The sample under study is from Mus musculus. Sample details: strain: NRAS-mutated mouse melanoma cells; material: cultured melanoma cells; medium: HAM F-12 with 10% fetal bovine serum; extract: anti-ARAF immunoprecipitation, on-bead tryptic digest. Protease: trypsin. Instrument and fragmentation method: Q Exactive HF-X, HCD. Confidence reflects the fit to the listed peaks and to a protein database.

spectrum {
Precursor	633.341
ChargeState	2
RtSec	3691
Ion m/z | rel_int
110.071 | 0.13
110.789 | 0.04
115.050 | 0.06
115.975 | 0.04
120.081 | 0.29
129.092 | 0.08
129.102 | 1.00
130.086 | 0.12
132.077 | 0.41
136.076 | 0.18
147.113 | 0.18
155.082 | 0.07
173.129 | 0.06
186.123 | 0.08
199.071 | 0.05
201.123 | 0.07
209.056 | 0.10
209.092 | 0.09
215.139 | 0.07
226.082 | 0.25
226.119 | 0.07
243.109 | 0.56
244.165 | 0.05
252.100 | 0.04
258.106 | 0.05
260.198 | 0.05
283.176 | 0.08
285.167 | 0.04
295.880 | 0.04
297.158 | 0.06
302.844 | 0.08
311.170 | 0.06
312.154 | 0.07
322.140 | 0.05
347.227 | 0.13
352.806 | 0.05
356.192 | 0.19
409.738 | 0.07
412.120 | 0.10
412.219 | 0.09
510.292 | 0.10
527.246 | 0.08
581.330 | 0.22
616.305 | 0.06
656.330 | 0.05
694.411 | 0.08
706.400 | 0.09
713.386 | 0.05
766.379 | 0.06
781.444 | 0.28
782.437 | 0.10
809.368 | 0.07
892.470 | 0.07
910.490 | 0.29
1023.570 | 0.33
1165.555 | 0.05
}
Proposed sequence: QNIGITEYSLK
Match probability: 55%
Alternatives: QNGIITEYSLK (prob. 20%)
Precursor neutral mass: 1264.667 Da
Annotation (first sequence):
129.102	y1-H2O
243.109	b2
1023.570	y9
910.490	y8
226.082	b2-NH3
356.192	b3
147.113	y1
136.076	Imm-Y
347.227	y3
130.086	y1-NH3
510.292	y4
892.470	y8-H2O
311.170	y5-H2O^2+
260.198	y2